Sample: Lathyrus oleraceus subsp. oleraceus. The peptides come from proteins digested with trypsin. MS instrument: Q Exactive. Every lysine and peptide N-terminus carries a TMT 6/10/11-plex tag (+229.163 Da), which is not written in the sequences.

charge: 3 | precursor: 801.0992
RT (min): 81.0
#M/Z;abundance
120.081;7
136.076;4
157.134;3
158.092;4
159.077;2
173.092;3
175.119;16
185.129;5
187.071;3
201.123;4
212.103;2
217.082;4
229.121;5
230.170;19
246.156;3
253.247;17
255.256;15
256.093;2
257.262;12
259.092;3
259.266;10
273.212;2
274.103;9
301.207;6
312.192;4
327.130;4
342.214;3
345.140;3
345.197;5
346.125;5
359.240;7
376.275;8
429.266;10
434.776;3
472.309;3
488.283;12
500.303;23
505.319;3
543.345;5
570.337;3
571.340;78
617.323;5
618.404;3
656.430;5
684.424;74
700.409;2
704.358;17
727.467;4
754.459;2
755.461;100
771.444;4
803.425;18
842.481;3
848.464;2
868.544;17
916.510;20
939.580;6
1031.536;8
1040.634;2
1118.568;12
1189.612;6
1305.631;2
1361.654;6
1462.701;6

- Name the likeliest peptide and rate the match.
  1. AQAALALATGDASDIVSEELAR 0.99

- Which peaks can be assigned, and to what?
  755.461 b6, 571.340 b4, 684.424 b5, 500.303 b3, 916.510 y8, 230.170 intact tag, 803.425 y7, 704.358 y6, 868.544 b7, 175.119 y1, 488.283 y4, 1118.568 y10, 429.266 b2, 274.103 internal TGD, 1031.536 y9, 359.240 y3, 1361.654 y13, 301.207 b1, 1189.612 y11, 1462.701 y14, 939.580 b8, 617.323 y5, 185.129 internal AL, 656.430 a5, 346.125 internal SEE, 543.345 a4, 158.092 y1-NH3, 217.082 internal SE, 727.467 a6, 246.156 y2, 259.092 internal EE, 472.309 a3, 173.092 internal AT, 345.140 internal ATGD, 157.134 internal AL-CO, 342.214 y3-NH3, 187.071 internal DA, 159.077 internal TG, 273.212 a1, 256.093 internal TGD-H2O, 1040.634 b9

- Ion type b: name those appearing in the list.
  b1, b2, b3, b4, b5, b6, b7, b8 and b9.

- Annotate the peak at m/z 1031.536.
  Peak at m/z 1031.536, assigned y9: the last 9 residues (DIVSEELAR), charge 1+.

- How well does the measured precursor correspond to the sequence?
  Theoretical m/z = 801.0973, thus error = +2.4 ppm.

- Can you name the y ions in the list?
  y1, y2, y3, y4, y5, y6, y7, y8, y9, y10, y11, y13 and y14.